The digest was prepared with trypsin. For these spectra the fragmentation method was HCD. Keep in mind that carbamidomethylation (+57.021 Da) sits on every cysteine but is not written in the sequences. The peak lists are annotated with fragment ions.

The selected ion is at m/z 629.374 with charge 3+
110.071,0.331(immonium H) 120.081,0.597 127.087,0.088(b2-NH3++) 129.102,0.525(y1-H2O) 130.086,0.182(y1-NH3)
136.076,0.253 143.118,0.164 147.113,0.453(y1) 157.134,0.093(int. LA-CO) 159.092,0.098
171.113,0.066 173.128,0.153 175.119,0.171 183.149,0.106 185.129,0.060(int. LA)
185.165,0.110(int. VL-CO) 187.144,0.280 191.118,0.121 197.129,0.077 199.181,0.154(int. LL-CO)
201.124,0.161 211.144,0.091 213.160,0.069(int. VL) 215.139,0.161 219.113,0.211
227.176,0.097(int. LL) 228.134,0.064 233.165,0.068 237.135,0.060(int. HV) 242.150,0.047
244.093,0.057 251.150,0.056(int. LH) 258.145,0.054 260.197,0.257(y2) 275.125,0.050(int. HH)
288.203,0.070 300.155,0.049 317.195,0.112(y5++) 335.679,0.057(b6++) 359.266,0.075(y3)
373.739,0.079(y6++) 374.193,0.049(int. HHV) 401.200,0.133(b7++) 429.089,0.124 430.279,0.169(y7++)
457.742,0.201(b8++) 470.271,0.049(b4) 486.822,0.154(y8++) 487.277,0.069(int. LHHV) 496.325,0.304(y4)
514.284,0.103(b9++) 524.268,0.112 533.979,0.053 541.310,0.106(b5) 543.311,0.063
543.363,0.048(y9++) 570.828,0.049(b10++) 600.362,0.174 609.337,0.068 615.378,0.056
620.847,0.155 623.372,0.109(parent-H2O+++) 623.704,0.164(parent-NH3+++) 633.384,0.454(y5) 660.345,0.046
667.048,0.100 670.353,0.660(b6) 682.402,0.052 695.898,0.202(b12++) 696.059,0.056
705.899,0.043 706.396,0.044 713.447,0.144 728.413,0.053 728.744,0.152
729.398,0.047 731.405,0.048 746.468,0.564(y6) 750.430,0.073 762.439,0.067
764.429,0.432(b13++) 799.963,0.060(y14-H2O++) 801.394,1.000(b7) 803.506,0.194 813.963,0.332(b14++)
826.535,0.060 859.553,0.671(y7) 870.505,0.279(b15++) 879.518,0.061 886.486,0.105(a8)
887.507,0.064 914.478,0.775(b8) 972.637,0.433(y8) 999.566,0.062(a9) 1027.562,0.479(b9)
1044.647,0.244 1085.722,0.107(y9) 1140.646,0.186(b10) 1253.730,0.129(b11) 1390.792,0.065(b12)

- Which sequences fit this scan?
  RLAEAEMLLLLHHVLK
Confidence: 0.99

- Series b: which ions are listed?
  b4, b5, b6, b7, b8, b9, b10, b11, b12, b13, b14 and b15.